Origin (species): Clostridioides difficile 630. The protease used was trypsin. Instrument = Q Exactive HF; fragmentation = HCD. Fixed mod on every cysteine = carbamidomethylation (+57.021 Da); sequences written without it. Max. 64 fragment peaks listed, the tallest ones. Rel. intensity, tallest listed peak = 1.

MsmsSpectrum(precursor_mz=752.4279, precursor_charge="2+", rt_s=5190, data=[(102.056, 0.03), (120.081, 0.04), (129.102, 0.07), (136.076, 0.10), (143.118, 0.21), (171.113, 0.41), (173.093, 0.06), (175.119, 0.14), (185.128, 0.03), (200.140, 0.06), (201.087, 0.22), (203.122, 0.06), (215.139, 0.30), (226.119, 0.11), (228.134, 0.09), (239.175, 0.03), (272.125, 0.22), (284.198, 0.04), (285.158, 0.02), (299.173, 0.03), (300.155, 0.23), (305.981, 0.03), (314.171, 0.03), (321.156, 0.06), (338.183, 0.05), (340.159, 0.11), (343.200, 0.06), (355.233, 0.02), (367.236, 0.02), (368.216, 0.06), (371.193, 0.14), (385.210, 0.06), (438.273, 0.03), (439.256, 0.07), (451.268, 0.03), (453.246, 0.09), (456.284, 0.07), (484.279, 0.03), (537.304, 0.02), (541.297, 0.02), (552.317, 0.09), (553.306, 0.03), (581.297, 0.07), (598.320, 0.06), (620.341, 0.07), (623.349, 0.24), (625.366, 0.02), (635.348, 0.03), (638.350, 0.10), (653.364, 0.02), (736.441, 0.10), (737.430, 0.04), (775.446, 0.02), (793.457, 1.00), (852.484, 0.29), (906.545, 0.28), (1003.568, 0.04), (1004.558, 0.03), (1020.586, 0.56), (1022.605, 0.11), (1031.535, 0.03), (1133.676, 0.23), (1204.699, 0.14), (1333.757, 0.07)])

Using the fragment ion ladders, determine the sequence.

For precursor m/z 752.4279 and charge 2+: neutral mass 1502.841 Da.

y series, read from the C-terminus, starting from water plus a proton (19.018):
y1 175.119: +156.101 = R
y2 338.183: +163.064 = Y
y3 451.268: +113.085 = L/I
y4 552.317: +101.049 = T
y5 623.349: +71.032 = A
y6 736.441: +113.092 = L/I
y7 793.457: +57.016 = G
y8 906.545: +113.088 = L/I
y9 1020.586: +114.041 = N
y10 1133.676: +113.090 = L/I
y11 1204.699: +71.023 = A
y12 1333.757: +129.058 = E
Step from the final y ion to the whole peptide (MH+): 170.09 = a gap consistent with A + V, or G + L/I

The b-ion series, read from the N-terminus, with a start of 1.007 (one proton):
b2 171.113: +170.106 = a gap consistent with A + V, or G + L/I
b3 300.155: +129.042 = E
b4 371.193: +71.038 = A
b5 484.279: +113.086 = L/I
b6 598.320: +114.041 = N

These steps get as far as {170.106}EALNLGLATLYR, leaving the gaps open. Mass does not tell L from I, so L stands for either.

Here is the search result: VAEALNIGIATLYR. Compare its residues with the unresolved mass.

170.106 = VA (calculated 170.106)
Calculated mass 1502.846 Da; observed 1502.841 Da.

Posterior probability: 0.99
Assigned peaks: Imm-E 102.06; Imm-Y 136.08; a2 143.12; b2 171.11; internal AT 173.09; y1 175.12; internal AL 185.13; internal LN-28 200.14; internal AE 201.09; internal TL 215.14; internal LN 228.13; internal AEA 272.13; internal IGI 284.20; internal NIG 285.16; internal ALN 299.17; b3 300.16; internal EAL 314.17; y2-17 321.16; y2 338.18; a4 343.20; internal IGIA 355.23; b4 371.19; internal AEAL 385.21; y3 451.27; a5 456.28; b5 484.28; y4 552.32; b6-17 581.30; b6 598.32; y5 623.35; y6 736.44; y7-18 775.45; y7 793.46; y8 906.55; y9-17 1003.57; y9 1020.59; y10 1133.68; y11 1204.70; y12 1333.76